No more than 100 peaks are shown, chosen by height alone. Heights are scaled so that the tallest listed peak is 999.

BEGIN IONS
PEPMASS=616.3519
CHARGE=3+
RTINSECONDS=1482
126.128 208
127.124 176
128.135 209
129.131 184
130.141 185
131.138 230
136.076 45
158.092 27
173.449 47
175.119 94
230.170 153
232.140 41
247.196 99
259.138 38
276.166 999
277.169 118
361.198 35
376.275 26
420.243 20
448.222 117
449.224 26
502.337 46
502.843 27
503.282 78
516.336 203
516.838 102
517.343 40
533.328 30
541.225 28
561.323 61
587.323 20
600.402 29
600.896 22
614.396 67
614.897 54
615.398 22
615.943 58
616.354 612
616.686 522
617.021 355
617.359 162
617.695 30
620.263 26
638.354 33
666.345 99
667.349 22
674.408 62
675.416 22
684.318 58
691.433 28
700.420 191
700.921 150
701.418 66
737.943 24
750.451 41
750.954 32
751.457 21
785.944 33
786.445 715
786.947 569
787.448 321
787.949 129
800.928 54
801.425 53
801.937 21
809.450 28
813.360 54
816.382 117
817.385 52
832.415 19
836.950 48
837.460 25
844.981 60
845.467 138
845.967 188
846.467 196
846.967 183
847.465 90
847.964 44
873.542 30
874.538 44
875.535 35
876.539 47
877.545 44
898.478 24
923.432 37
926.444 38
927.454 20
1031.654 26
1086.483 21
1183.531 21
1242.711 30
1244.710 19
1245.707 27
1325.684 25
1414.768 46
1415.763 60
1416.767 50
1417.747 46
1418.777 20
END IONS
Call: (+229.16)-W(+31.99)LLK(+229.16)PVGDGDTR
P(correct): 0.75
Precursor neutral mass: 1846.034 Da
Peak annotations: 276.166 -> y2, 786.445 -> b10 2+, 616.354 -> precursor 3+, 786.947 -> b10 2+ isotope, 616.686 -> precursor 3+ isotope, 617.021 -> precursor 3+ 2nd isotope, 787.448 -> b10 2+ 2nd isotope, 131.138 -> tag reporter, 128.135 -> tag reporter, 126.128 -> tag reporter, 516.336 -> b4 2+, 700.420 -> b8 2+, 130.141 -> tag reporter, 129.131 -> tag reporter, 127.124 -> tag reporter, 617.359 -> precursor 3+ 3rd isotope, 230.170 -> tag ion, 700.921 -> b8 2+ isotope, 787.949 -> b10 2+ 3rd isotope, 277.169 -> y2 isotope, 816.382 -> y8, 516.838 -> b4 2+ isotope, 175.119 -> y1, 614.396 -> b6 2+, 701.418 -> b8 2+ 2nd isotope, 674.408 -> b3, 561.323 -> b2, 614.897 -> b6 2+ isotope, 817.385 -> y8 isotope, 517.343 -> b4 2+ 2nd isotope, 259.138 -> y2-NH3, 533.328 -> a2, 541.225 -> PVGDGD internal, 158.092 -> y1-NH3, 620.263 -> y6, 675.416 -> b3 isotope, 615.398 -> b6 2+ 2nd isotope, 587.323 -> y9 2+, 420.243 -> a1

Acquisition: Sampled organism(s): Arabidopsis thaliana. The sample: material: seedling. The digest was prepared with trypsin. Instrument: Q Exactive (fragmentation by HCD).